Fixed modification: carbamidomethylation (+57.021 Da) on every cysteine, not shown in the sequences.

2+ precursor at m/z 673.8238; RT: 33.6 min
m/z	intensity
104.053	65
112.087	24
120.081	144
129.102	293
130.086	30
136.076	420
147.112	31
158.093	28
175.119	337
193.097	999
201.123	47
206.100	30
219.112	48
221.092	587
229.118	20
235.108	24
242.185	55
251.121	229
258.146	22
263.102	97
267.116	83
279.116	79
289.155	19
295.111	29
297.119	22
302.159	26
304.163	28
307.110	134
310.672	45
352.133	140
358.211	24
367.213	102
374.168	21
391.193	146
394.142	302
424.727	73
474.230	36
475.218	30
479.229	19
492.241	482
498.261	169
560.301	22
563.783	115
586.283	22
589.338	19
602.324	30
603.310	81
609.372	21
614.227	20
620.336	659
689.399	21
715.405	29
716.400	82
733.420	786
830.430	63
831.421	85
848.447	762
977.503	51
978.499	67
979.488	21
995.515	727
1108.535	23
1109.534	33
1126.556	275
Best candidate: GYMFDIKTSER, secure
PTMs: none | Monoisotopic mass: 1345.6336 Da | Backbone bonds with an ion: 9 of 10 | Observed mass: 1345.633 Da | Stretches of unproven order: G1-Y2
Ion assignments:
ion	m/z
y1	175.119
y2	304.163
y3	391.193
y4	492.241
y5	620.336
y5^2	310.672
y6	733.420
y6^2	367.213
y7	848.447
y7^2	424.727
y8	995.515
y8^2	498.261
y9	1126.556
y9^2	563.783
b2	221.092
b3	352.133
b5	614.227
y1-NH3	158.093
y3-NH3	374.168
y4-H2O	474.230
y4-NH3	475.218
y5-H2O	602.324
y5-NH3	603.310
y5-NH3^2	302.159
y6-H2O	715.405
y6-NH3	716.400
y6-H2O^2	358.211
y7-H2O	830.430
y7-NH3	831.421
y8-H2O	977.503
y9-H2O	1108.535
y9-NH3	1109.534
a2	193.097
DI-CO internal	201.123
DI internal	229.118
FD-CO internal	235.108
IK internal	242.185
MF-CO internal	251.121
FD internal	263.102
YM-CO internal	267.116
MF internal	279.116
YM internal	295.111
MFD internal	394.142
immonium M	104.053
immonium R-NH3	112.087
immonium F	120.081
immonium Y	136.076

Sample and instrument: Sample conditions: run type: standard. Precursor fragmentation: HCD. The peptides are synthetic standards.